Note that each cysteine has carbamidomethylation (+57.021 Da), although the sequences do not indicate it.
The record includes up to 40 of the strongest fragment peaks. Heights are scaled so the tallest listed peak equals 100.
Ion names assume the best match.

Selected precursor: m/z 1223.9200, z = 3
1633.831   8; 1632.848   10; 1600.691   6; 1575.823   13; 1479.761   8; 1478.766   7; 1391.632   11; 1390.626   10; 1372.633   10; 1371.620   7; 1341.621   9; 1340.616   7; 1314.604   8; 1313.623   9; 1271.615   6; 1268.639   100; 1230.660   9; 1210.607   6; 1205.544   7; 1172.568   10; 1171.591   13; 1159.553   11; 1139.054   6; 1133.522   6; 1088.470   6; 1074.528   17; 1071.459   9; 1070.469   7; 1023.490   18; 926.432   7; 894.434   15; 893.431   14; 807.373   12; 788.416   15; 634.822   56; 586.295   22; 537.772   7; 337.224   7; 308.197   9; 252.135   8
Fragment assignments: y9 at 807.373 | y12 at 1074.528 | y12^2 at 537.772 | y13 at 1171.591 | y13^2 at 586.295 | y14 at 1268.639 | y14^2 at 634.822 | y16 at 1478.766 | y17 at 1575.823 | y17^2 at 788.416 | y18 at 1632.848 | b10 at 1088.470 | b10-H2O at 1070.469 | b10-NH3 at 1071.459 | b16-NH3 at 1600.691 | int GPP at 252.135 | int PPI at 308.197 | y16 13C at 1479.761
Proposed peptide: EANNGPPFNFPGNFGGSNAFGPPIPPPGLGGGAFGDAR at M+1
Reliability: 0.55

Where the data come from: organism=Homo sapiens. Experimental condition: strain: OVISE; material: cultured cells; genotype: ARID1A mutant with tet-inducible wild-type ARID1A; treatment: vehicle (DMSO); time: 96 h; medium: RPMI 1640 with 10% fetal calf serum. The digest was prepared with trypsin. Peptides were fragmented with HCD.